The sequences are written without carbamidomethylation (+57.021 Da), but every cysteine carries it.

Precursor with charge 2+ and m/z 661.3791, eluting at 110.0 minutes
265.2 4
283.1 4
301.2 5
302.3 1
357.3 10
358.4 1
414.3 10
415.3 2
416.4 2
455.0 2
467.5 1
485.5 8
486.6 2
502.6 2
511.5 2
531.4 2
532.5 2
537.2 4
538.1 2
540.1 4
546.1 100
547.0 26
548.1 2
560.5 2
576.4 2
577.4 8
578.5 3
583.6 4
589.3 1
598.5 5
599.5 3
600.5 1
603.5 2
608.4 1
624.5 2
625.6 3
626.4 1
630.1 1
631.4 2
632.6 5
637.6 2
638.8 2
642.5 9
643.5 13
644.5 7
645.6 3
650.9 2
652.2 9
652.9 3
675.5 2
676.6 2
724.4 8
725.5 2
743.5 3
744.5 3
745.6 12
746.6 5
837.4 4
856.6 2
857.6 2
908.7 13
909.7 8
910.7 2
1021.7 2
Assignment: [Formyl]-QSGLYFIKPLK [0.90]
Modified residues: formylation on the N-terminus | Monoisotopic mass: 1320.7442 Da | Explained intensity: 37% | Species: Homo sapiens
Marked peaks:
  283.1 b3-H2O
  301.2 b3
  357.3 y3
  358.4 y3 iso1
  414.3 b4
  415.3 b4 iso1
  455.0 y7++
  485.5 y4
  486.6 y4 iso1
  540.1 y9++
  577.4 b5
  578.5 b5 iso1
  583.6 y10++
  598.5 y5
  599.5 y5 iso1
  652.2 p-H2O++
  724.4 b6
  725.5 b6 iso1
  745.6 y6
  746.6 y6 iso1
  837.4 b7
  908.7 y7
  909.7 y7 iso1

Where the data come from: Organism: Homo sapiens. Experimental condition: material: carotid atherosclerotic plaque tissue; clinical group: carotid atherosclerosis; method: SDS-PAGE in-gel tryptic digest, label-free LC-MS/MS; fraction: gel band 1. Cleaved with trypsin. Fragmented by CID. Low-resolution MS/MS; allow 0.5 m/z on fragment masses.